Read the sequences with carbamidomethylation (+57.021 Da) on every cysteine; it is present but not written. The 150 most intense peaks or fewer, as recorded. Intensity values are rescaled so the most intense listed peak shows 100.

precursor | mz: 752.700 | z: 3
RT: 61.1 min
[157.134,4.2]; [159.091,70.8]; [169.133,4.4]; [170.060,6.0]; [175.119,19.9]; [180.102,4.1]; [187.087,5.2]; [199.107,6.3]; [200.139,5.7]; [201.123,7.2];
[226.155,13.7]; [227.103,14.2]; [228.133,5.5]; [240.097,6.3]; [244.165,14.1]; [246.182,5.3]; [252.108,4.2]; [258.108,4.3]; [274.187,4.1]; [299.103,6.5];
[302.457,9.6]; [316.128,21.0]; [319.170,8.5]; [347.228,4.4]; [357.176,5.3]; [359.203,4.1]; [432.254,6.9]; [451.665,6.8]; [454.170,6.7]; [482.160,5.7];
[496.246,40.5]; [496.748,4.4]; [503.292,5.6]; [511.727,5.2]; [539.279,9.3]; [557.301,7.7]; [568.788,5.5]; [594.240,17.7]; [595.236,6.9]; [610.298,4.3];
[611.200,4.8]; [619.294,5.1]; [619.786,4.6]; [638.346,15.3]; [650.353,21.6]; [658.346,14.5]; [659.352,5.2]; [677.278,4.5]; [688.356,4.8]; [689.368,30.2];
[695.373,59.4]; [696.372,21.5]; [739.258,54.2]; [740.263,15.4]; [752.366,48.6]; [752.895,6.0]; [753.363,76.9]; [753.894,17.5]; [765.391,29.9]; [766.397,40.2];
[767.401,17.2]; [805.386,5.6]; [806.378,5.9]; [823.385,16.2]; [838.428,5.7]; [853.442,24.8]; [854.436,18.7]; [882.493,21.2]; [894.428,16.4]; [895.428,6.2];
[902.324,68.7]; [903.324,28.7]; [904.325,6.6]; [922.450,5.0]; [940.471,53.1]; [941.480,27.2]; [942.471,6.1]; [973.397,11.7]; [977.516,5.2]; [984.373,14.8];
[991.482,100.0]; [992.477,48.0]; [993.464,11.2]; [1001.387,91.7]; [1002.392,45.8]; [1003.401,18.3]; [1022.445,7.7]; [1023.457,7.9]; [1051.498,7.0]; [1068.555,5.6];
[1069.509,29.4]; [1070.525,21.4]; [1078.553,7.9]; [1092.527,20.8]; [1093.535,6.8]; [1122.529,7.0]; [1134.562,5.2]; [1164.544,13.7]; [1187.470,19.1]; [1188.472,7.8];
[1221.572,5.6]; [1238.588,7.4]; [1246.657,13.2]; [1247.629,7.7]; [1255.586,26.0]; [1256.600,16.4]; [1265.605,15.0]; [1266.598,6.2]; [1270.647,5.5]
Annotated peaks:
175.119,y1 +R
319.170,y3 +GS
432.254,y4 +I
503.292,y5 +A
650.353,y6 +F
765.391,y7 +D
894.428,y8 +E
991.482,y9 +P
496.246,y9^2
1092.527,y10 +T
1255.586,y11 +Y
838.428,b8
1164.544,b10 +YY
1265.605,b11 +T
619.294,y11-H2O^2
619.786,y11-NH3^2
169.133,a2
677.278,internal-PGTEEY
496.748,y9^2 isotope
895.428,y8 isotope
992.477,y9 isotope
1093.535,y10 isotope
1256.600,y11 isotope
1266.598,b11 isotope
Likeliest peptide: VPKPGTEEYYTPEDFAIGSR (confidence 0.99)
Calculated monoisotopic mass: 2255.0746 Da; Explained intensity: 24%; Bond coverage: 11 of 19; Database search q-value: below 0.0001; Source protein: DM10 domain-containing protein (A0A7M7LR58); Position in protein: 455-474; Precursor neutral mass: 2255.078 Da

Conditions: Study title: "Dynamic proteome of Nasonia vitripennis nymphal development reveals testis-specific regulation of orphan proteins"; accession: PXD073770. Species of origin: Nasonia vitripennis. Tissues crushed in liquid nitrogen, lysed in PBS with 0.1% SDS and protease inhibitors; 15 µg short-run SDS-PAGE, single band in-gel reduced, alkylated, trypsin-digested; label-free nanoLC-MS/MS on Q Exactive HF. Cleavage enzyme: trypsin. Spectrometer: Q Exactive HF.